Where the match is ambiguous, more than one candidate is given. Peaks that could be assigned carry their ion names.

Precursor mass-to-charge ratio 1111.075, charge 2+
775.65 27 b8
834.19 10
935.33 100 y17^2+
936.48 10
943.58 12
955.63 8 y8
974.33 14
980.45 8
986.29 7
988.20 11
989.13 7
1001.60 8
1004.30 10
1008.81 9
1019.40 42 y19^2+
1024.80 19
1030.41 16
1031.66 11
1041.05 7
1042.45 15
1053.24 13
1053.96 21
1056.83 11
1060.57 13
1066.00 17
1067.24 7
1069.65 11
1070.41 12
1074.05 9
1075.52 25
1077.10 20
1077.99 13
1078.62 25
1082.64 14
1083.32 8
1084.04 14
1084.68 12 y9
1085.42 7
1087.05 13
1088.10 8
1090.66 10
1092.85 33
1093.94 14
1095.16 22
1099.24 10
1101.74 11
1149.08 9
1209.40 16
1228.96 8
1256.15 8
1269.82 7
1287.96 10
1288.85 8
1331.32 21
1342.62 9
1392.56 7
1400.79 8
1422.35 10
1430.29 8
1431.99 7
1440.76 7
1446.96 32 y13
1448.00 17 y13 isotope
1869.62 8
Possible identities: {"ALPAPPVEPPAPEPEPQVEEK": "90%"}
PTMs: none | Intensity explained: 26% | Backbone bonds with an ion: 5 of 20 | Precursor neutral mass: 2220.135 Da | Order taken from the database: A1-L2, P3-A4, P5-E8, P9-P12, P14-K21

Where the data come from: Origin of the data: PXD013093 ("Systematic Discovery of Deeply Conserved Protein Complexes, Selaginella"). Material from Selaginella moellendorffii was analysed. Experimental condition: run type: fraction series; material: green tissue; extract: native protein extract, size exclusion chromatography; fraction: SEC fraction 12. The peptides result from digestion with trypsin. Instrument used: Orbitrap Fusion Lumos. Fragments were measured at unit resolution, so match them within 0.5 m/z.